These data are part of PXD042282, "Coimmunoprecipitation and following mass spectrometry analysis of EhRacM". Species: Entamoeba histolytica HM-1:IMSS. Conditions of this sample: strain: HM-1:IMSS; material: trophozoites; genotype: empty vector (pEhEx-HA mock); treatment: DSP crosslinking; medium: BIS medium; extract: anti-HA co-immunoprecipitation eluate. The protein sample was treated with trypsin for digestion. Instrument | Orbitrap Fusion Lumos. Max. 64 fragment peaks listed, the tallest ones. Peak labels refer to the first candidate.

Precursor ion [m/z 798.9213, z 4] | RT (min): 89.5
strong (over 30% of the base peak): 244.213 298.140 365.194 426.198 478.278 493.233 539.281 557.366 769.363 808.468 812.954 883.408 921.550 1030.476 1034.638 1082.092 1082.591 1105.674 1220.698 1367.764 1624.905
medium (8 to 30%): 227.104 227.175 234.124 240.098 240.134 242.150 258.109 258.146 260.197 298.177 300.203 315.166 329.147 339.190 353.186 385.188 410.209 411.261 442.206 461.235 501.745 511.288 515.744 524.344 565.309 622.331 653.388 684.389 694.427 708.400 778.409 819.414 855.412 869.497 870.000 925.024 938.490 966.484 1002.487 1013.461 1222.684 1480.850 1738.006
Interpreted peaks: 260.197: y2 +IK, 557.366: y5 +PSL, 694.427: y6 +H, 808.468: y7 +N, 921.550: y8 +I, 1034.638: y9 +I, 1105.674: y10 +A, 1220.698: y11 +D, 1367.764: y12 +F, 684.389: y12++, 1480.850: y13 +I, 1624.905: y15 +GS, 812.954: y15++, 1738.006: y16 +I, 869.497: y16++, 1082.092: y20++, 365.194: b3 +NLH, 478.278: b4 +I, 565.309: b5 +S, 622.331: b6 +G, 769.363: b7 +M[Oxidation], 385.188: b7++, 883.408: b8 +N, 442.206: b8++, 1030.476: b9 +F, 515.744: b9++, 925.024: y17-NH3++, 819.414: b8-CH4SO, 966.484: b9-CH4SO, 1013.461: b9-NH3, 855.412: a8, 1002.487: a9, 227.175: internal-II, 240.098: internal-EQ-H2O, 240.134: internal-ISG-H2O, 242.150: internal-QI, 258.109: internal-EQ, 258.146: internal-ISG, 298.140: internal-PAE, 298.177: internal-PSL, 329.147: internal-AEQ, 411.261: internal-PSLI, 426.198: internal-PAEQ, 539.281: internal-PAEQI, 870.000: y16++ M+1, 1082.591: y20++ M+1
Sequence: NLHISGM[Oxidation]NFPAEQIGSIFDAIINHPSLIK, 0.99
Mass error: +3.9 ppm
Share of listed intensity explained: 82%
Backbone bonds with an ion: 19 of 28
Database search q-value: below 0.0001
Taxon: Entamoeba histolytica
Measured neutral mass: 3191.656 Da
Stretches of unproven order: N1-H3, P10-Q13, G15-S16, P25-L27, I28-K29